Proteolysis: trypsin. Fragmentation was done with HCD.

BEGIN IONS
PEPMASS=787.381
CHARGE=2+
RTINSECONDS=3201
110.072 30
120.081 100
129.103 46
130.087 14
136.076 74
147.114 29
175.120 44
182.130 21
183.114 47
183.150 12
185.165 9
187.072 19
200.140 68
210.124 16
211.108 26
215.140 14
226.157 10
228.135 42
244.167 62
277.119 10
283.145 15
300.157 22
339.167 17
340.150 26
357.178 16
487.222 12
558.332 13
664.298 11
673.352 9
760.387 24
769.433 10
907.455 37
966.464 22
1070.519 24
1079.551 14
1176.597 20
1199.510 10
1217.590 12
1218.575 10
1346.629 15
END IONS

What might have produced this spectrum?
- QVEFYFSDSNLPK, 99%

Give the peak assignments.
ion	m/z
y1	147.114
y2	244.167
y5	558.332
y6	673.352
y7	760.387
y8	907.455
y9	1070.519
y10	1217.590
y11	1346.629
b2	228.135
b3	357.178
y1-H2O	129.103
y1-NH3	130.087
y2-H2O	226.157
b2-H2O	210.124
b2-NH3	211.108
b3-H2O	339.167
b3-NH3	340.150
b4-NH3	487.222
b10-H2O	1199.510
a2	200.140
int. EF	277.119
imm F	120.081
imm Y	136.076

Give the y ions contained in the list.
y1, y2, y5, y6, y7, y8, y9, y10 and y11.